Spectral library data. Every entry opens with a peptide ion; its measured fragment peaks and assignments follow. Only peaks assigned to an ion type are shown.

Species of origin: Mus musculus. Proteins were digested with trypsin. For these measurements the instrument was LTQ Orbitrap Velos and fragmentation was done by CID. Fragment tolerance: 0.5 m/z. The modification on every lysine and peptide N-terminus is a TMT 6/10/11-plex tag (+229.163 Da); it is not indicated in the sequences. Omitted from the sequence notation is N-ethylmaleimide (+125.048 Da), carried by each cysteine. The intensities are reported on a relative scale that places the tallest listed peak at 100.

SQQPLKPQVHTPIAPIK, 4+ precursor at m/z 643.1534
293.69   7 (y3++)
376.23   10 (y1+)
434.45   23 (y6++)
485.03   6 (y7++)
489.35   7 (y2+)
534.80   24 (b10+++)
553.08   6 (y8++)
568.60   100 (b11+++)
570.82   18 (b6++)
586.38   83 (y3+)
587.44   23 (y3+ isotope)
634.41   12 (y13+++)
662.34   60 (b14+++)
732.89   9 (b9++)
801.64   24 (b10++)
852.25   71 (b11++)
867.55   32 (y6+)
868.54   15 (y6+ isotope)
992.78   13 (b14++)
ID confidence: 99%

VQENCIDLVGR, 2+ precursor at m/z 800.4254
444.33   58 (y4+)
457.27   11 (b2+)
586.30   9 (b3+)
700.36   11 (b4+)
791.58   58 (parent-H2O++)
1014.46   18 (y8+)
1125.43   7 (y9-H2O+)
1143.50   16 (y9+)
1156.46   100 (b7+)
1157.48   18 (b7+ isotope)
1269.54   14 (b8+)
1271.54   26 (y10+)
1272.53   9 (y10+ isotope)
1368.66   9 (b9+)
ID confidence: 99%

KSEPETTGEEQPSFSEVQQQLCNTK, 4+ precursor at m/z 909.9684
376.19   9 (y1+)
573.29   9 (y3-H2O+)
591.40   8 (y3+)
616.33   9 (b7++)
708.75   8 (y9++)
774.25   25 (b10++)
801.44   12 (y4-H2O+)
819.42   21 (y4+)
820.37   11 (y4+ isotope)
838.05   100 (b11++)
930.29   10 (b13++)
932.54   13 (y5+)
982.28   8 (y14++)
1003.58   24 (b14++)
1043.54   8 (y6-NH3+)
1047.12   10 (b15++)
1060.43   12 (y6+)
1112.01   27 (b16++)
1161.56   30 (b17++)
1225.30   32 (b18++)
1289.31   10 (b19++)
ID confidence: 99%

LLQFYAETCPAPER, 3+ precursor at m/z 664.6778
401.24   21 (y3+)
447.96   20 (b5++)
483.55   30 (b6++)
547.77   13 (b7++)
550.04   7 (y9++)
569.33   97 (y5+)
570.28   39 (y5+ isotope)
584.49   17 (b3+)
589.63   47 (b8-H2O++)
598.70   50 (b8++)
658.77   9 (parent-H2O+++)
703.60   100 (b9-H2O++)
712.59   37 (b9++)
731.49   24 (b4+)
732.43   13 (b4+ isotope)
761.26   7 (b10++)
787.67   7 (b11-H2O++)
796.69   25 (b11++)
797.39   30 (y6+)
798.32   16 (y6+ isotope)
894.55   16 (b5+)
898.36   15 (y7+)
899.35   10 (y7+ isotope)
965.55   11 (b6+)
1009.39   7 (y8-H2O+)
1094.53   7 (b7+)
ID confidence: 99%

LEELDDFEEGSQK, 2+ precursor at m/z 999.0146
472.31   29 (b2+)
601.40   28 (b3+)
648.42   31 (y4+)
777.42   30 (y5+)
829.44   52 (b5+)
906.62   25 (y6+)
944.41   97 (b6+)
1053.50   100 (y7+)
1054.43   85 (y7+ isotope)
1168.53   58 (y8+)
ID confidence: 99%